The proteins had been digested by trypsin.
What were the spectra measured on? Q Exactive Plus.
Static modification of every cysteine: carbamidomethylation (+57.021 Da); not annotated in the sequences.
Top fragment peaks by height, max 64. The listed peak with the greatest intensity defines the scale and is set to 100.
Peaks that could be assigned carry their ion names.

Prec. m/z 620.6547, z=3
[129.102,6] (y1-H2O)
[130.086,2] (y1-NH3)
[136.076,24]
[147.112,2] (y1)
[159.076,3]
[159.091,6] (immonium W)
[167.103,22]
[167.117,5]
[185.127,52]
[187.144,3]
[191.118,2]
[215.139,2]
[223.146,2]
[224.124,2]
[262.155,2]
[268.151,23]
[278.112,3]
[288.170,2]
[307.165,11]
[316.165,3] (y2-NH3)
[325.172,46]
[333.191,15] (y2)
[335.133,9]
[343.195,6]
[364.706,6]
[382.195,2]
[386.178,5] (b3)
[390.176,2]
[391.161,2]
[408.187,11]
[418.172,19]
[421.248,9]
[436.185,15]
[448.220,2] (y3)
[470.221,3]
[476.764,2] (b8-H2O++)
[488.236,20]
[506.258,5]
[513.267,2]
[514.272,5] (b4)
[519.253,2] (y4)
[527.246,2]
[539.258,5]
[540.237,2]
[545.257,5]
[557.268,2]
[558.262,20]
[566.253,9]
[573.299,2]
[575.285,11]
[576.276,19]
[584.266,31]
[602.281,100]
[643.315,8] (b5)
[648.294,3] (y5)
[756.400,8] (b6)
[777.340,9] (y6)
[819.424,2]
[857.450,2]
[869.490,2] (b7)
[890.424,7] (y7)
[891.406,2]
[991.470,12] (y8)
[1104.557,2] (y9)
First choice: RNDKELLTLEEADWK (prob. 90%)
Formula: C81H130N22O28
Matched intensity: 16%
Precursor neutral mass: 1858.942 Da